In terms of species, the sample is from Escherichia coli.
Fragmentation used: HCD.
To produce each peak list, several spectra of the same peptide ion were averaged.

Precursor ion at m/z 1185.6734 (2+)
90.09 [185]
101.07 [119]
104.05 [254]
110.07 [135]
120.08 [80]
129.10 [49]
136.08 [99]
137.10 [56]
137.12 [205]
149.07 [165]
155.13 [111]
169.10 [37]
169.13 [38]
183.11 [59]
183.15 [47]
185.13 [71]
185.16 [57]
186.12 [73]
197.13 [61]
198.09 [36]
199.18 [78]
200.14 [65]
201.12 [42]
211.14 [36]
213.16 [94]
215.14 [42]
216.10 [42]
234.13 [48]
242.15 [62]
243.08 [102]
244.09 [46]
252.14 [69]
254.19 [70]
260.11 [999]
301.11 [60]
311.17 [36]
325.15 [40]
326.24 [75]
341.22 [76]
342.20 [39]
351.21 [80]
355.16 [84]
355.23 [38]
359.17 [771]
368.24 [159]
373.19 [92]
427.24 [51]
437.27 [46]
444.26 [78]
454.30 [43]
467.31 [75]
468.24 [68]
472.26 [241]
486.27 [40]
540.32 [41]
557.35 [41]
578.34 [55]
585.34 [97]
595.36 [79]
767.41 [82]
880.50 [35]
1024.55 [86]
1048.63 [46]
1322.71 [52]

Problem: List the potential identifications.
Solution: MQVILLDK(+8)VANLGSLGDQVNVK(+8) [0.99]

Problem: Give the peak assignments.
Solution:
  155.13 y1
  254.19 y2
  368.24 y3
  467.31 y4
  595.36 y5
  767.41 y7
  880.50 y8
  1024.55 y10
  1322.71 y13
  260.11 b2
  359.17 b3
  472.26 b4
  585.34 b5
  1048.63 b9
  137.12 y1-H2O
  351.21 y3-NH3
  578.34 y5-NH3
  243.08 b2-NH3
  444.26 a4
  557.35 a5
  183.11 int SL-H2O
  185.16 int VI-CO
  201.12 int SL
  213.16 int VI
  216.10 int DQ-CO
  244.09 int DQ
  252.14 int DK(+8)
  301.11 int GDQ
  326.24 int VIL
  341.22 int QVI
  342.20 int LLD
  454.30 int QVIL
  101.07 imm(Q)
  104.05 imm(M)